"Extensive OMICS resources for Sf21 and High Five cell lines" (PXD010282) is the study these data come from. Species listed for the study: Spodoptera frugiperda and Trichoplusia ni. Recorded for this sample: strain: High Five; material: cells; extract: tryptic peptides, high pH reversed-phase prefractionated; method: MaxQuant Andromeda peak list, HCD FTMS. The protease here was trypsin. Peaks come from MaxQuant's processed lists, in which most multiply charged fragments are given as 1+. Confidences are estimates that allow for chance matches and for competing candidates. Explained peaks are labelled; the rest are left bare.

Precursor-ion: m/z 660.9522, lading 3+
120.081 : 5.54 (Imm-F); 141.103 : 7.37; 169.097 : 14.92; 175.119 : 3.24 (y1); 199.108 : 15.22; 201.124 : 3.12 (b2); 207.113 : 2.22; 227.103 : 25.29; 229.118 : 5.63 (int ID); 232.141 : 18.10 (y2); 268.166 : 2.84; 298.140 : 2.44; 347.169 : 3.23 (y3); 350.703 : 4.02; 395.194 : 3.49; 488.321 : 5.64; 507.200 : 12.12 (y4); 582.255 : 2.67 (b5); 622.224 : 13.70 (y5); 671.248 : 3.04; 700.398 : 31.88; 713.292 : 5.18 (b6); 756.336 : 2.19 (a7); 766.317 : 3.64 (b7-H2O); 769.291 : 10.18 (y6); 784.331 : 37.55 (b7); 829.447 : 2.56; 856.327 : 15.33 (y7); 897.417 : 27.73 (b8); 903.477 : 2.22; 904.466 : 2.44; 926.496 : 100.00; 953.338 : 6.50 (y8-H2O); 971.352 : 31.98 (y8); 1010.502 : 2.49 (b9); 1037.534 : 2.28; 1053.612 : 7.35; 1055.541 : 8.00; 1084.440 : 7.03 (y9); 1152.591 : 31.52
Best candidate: LSHEDMALIDSFDC(+57.02)N(+0.98)GR
Certainty: confident, 99%
Chemical formula: C81H125N23O31S2
Monoisotopic mass: 1979.8353 Da
Mass error: -0.3 ppm
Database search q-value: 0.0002
Precursor neutral mass: 1979.835 Da